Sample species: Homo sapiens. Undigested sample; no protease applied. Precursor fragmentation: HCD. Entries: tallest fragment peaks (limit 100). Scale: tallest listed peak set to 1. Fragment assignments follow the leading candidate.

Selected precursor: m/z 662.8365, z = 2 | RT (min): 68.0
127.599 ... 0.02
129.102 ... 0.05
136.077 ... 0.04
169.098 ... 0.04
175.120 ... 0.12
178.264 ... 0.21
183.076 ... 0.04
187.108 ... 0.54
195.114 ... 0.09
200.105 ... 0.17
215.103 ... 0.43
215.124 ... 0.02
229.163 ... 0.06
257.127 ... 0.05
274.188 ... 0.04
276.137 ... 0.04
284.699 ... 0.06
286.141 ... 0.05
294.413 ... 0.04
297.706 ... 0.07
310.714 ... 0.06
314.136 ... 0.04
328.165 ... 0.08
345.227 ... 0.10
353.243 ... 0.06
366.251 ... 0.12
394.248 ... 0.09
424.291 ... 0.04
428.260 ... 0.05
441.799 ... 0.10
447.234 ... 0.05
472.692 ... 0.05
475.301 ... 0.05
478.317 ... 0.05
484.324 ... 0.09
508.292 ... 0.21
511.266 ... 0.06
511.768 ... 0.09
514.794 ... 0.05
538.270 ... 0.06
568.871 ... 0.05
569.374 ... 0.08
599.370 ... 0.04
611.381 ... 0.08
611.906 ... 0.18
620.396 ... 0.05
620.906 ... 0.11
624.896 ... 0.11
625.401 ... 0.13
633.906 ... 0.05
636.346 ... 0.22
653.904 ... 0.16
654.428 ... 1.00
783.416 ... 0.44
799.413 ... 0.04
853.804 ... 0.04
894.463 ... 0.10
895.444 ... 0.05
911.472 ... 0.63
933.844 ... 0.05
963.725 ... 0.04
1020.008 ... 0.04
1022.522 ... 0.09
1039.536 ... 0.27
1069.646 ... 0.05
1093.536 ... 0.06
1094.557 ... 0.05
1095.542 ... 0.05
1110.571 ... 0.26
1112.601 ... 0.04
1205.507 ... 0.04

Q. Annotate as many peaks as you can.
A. Imm-Y at 136.077; y(1) at 175.120; a(2) at 187.108; int. AQ at 200.105; b(2) at 215.103; int. QQ at 257.127; y(2) at 274.188; int. QF at 276.137; b(3) at 286.141; int. AQQ at 328.165; y(3) at 345.227; y(4) at 508.292; y(5) at 636.346; y(6) at 783.416; y(7) at 911.472; y(8) at 1039.536; y(9)-NH3 at 1093.536; y(9) at 1110.571

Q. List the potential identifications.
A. DVAQQFQYAVR
Conf.: 99%

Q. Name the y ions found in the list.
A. y1, y2, y3, y4, y5, y6, y7, y8 and y9.

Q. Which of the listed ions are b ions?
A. b2 and b3.

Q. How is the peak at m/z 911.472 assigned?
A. At m/z 911.472 the ion is y(7), which denotes the last 7 residues (QFQYAVR), charge 1+.

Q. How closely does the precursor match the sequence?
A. Calc. m/z 662.8359, error +1.0 ppm.